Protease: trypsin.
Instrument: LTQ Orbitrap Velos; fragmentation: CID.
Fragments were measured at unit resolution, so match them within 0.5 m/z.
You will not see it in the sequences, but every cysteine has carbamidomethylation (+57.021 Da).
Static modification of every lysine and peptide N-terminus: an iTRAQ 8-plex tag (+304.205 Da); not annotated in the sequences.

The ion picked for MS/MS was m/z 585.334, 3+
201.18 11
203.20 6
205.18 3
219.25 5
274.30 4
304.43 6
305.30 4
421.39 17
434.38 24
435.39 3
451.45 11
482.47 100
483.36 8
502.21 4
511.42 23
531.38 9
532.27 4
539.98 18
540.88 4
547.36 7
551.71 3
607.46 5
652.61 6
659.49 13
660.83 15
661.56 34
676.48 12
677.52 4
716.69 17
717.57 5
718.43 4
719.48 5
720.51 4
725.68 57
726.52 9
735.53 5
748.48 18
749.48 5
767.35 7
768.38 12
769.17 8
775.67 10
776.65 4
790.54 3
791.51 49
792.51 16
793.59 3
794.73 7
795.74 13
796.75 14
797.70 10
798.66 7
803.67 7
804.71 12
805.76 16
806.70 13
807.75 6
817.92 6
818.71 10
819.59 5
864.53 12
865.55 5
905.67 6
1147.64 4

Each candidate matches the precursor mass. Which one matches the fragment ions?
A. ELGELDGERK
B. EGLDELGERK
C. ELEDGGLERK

Best fit: C
Looking at matched b and y ions, we get 10 for A, 9 for B and 13 for C.

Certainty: confident, 99%
Interpreted peaks: 482.47 is y6++, 791.51 is b4+, 434.38 is b1+, 539.98 is y7++, 792.51 is b4+ M+1, 660.83 is y9++, 676.48 is b3+, 451.45 is y1+, 547.36 is b2+, 304.43 is y2++, 905.67 is b6+, 607.46 is y2+, 719.48 is y3-NH3+, 1147.64 is b8+, 677.52 is b3+ M+1, 435.39 is b1+ M+1